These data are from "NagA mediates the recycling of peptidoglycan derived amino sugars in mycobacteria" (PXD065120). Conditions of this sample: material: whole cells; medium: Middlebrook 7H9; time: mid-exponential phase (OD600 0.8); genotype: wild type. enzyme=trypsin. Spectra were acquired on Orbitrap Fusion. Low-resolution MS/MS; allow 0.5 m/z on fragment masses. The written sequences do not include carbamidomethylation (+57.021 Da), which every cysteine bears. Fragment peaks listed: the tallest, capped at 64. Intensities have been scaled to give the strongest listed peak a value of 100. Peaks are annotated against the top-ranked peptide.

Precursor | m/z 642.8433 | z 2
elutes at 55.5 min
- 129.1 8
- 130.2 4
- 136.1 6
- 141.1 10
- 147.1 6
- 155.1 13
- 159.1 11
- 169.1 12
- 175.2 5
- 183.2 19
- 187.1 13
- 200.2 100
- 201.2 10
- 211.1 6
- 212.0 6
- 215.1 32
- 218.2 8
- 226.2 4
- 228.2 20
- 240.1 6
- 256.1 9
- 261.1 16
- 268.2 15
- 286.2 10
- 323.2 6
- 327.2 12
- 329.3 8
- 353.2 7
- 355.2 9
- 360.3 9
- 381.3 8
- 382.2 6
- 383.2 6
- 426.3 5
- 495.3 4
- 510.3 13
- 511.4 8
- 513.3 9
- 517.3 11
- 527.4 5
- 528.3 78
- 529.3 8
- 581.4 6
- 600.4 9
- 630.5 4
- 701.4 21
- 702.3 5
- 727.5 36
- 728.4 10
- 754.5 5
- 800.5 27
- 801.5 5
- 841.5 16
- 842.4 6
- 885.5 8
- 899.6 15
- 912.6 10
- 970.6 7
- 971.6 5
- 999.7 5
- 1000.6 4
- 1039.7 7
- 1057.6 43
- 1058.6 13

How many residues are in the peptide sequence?
Residue count: 13.

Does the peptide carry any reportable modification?
No, nothing to report.

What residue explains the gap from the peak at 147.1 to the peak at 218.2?
gap=71.1; residue=alanine (A); residue mass=71.0

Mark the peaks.
129.1 is y1-H2O, 147.1 is y1, 200.2 is a2, 211.1 is b2-NH3, 218.2 is y2, 228.2 is b2, 268.2 is b3-NH3, 329.3 is y3-H2O, 383.2 is b4-NH3, 517.3 is y5, 630.5 is y6, 727.5 is y7, 728.4 is y7 isotope, 885.5 is y9, 1057.6 is y11, 1058.6 is y11 isotope

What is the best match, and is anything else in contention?
#1 NIGDGTPLGLEAK: 99%

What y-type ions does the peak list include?
y1, y2, y5, y6, y7, y9 and y11.

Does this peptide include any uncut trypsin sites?
None present.